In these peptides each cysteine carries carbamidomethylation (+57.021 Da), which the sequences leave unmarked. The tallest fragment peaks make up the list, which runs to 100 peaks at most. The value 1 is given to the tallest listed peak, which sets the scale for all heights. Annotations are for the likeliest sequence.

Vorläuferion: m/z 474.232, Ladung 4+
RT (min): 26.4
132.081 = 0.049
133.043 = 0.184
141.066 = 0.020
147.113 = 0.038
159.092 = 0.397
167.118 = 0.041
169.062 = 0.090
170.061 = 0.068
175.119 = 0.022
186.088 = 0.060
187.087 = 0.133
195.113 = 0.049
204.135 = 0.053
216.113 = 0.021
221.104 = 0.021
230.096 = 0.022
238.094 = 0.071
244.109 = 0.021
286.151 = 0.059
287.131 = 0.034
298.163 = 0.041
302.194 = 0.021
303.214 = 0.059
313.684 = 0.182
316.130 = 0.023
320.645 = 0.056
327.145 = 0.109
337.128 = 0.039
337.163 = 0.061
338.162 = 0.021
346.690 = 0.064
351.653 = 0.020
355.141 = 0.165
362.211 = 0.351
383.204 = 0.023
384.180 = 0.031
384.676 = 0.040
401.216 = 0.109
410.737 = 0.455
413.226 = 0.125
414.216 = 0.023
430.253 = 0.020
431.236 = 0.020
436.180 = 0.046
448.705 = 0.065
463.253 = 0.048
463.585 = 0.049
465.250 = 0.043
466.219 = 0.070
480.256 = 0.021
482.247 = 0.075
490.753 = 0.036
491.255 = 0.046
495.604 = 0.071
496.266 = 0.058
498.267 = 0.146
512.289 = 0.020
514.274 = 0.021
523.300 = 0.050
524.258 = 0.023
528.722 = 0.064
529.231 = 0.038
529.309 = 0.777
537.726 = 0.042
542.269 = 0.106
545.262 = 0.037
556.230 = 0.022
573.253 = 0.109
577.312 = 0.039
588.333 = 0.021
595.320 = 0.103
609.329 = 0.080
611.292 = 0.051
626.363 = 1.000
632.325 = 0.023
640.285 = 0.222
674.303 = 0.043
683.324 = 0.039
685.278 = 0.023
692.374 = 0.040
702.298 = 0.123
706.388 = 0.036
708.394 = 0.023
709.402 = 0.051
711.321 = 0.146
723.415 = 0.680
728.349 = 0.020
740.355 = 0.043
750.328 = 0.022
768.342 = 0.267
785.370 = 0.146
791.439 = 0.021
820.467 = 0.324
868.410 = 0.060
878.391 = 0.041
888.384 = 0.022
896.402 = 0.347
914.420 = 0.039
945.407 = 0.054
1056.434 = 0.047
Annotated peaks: 133.043 is C(cam) immonium | 147.113 is y_1 | 159.092 is W immonium | 167.118 is internal PP-CO | 169.062 is b_2-H2O | 186.088 is internal GQ | 195.113 is internal PP | 216.113 is internal GW-CO | 244.109 is internal GW | 286.151 is internal ER | 303.214 is y_2 | 313.684 is y_5(2+) | 316.130 is internal WE | 320.645 is b_5-H2O(2+) | 355.141 is b_3-H2O | 362.211 is y_6(2+) | 383.204 is internal PER | 384.676 is b_7-H2O(2+) | 410.737 is y_7(2+) | 413.226 is internal RAGQ | 448.705 is b_8-H2O(2+) | 480.256 is internal PPER | 490.753 is y_8(2+) | 528.722 is b_9-H2O(2+) | 529.309 is y_4 | 537.726 is b_9(2+) | 577.312 is internal PPPER | 626.363 is y_5 | 640.285 is b_5-H2O | 674.303 is b_12-H2O(2+) | 706.388 is y_6-NH3 | 711.321 is b_6-H2O | 723.415 is y_6 | 768.342 is b_7-H2O | 820.467 is y_7 | 896.402 is b_8-H2O | 914.420 is b_8 | 1056.434 is b_9-H2O
Sequences that fit:
1. EGWERAGQCPPPPERK - probable, 90%
Modified residues: only the fixed ones | Elemental formula: C81H124N26O25S | Calculated mass: 1892.8952 Da | Matched intensity: 68% | Organism: Homo sapiens | Measured neutral mass: 1892.899 Da | Residues whose order the peaks leave open: E1-Q8, P13-E14

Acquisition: Origin (species): Homo sapiens. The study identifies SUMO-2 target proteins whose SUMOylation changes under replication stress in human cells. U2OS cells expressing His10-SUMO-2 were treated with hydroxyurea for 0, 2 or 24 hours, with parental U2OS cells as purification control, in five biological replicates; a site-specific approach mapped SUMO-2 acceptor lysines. Experimental condition: strain: U2OS; treatment: untreated; time: 0 h; extract: His10-SUMO-2 conjugate purification (denaturing). The peptides result from digestion with trypsin. Peptides were fragmented with HCD.